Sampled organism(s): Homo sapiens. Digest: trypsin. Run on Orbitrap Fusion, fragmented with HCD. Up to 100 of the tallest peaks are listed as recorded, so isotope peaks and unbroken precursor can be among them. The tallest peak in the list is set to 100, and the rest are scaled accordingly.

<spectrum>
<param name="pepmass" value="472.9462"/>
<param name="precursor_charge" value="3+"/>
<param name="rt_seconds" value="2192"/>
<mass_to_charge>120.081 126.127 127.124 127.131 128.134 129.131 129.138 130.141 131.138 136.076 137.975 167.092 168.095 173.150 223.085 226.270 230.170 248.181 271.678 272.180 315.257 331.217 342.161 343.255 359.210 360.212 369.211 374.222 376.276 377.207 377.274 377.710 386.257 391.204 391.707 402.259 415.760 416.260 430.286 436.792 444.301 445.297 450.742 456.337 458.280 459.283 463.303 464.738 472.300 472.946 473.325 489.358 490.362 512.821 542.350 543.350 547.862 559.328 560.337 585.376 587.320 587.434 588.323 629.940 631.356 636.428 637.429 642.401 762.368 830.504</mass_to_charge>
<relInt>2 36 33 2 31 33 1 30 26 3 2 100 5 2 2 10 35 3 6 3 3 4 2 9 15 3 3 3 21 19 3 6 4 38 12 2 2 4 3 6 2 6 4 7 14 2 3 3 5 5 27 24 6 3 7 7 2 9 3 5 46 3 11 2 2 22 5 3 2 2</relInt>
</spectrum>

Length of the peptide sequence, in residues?
Residues: 7.

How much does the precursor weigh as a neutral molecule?
Using (m/z − 1.00728) × 3, the mass is 1415.817 Da.

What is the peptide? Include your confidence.
[TMT6plex]-EVEH[Carbamidomethyl]FLK[TMT6plex], very likely, 90%

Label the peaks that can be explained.
y1+ 376.276
y2+ 489.358
y3+ 636.428
y4+ 830.504
y4++ 415.760
b1+ 359.210
b2+ 458.280
b3+ 587.320
b4++ 391.204
b5++ 464.738
a1+ 331.217
a2+ 430.286
a3+ 559.328
prec+++ 472.946
imm. F 120.081
cleaved tag 230.170
reporter 126.127
reporter 127.124
reporter 127.131
reporter 128.134
reporter 129.131
reporter 129.138
reporter 130.141
reporter 131.138
b1+ M+1 360.212
b4++ M+1 391.707
b2+ M+1 459.283
y2+ M+1 490.362
b3+ M+1 588.323
y3+ M+1 637.429

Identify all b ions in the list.
b1, b2, b3, b4 and b5.